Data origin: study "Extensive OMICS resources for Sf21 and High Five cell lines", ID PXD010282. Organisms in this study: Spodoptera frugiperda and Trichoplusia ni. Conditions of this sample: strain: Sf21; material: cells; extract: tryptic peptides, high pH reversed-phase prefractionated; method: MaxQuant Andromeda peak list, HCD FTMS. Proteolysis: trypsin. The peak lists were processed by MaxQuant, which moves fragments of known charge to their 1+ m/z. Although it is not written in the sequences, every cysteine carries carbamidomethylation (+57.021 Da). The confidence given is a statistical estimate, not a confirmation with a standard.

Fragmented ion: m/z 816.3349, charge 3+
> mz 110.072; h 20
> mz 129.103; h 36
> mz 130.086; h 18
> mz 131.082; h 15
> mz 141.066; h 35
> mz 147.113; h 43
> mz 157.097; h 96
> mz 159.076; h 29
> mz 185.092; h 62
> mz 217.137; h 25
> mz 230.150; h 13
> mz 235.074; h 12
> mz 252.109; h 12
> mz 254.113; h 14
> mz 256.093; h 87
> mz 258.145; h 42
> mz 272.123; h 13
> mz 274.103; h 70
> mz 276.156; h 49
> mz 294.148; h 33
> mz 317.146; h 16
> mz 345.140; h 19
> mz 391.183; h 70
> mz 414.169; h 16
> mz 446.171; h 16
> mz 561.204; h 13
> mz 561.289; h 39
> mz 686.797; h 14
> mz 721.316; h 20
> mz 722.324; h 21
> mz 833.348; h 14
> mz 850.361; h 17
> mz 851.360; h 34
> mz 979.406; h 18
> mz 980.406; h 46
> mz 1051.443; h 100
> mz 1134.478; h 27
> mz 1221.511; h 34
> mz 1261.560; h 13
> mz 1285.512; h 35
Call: SPSSDSINHNYCSSDM(ox)QNIM(ox)K [60%]
Labelled peaks:
m/z 110.072: imm. H
m/z 129.103: y1-H2O
m/z 130.086: y1-NH3
m/z 147.113: y1
m/z 157.097: a2
m/z 185.092: b2
m/z 230.150: y2-CH4SO
m/z 254.113: b3-H2O
m/z 272.123: b3
m/z 294.148: y2
m/z 980.406: y8-H2O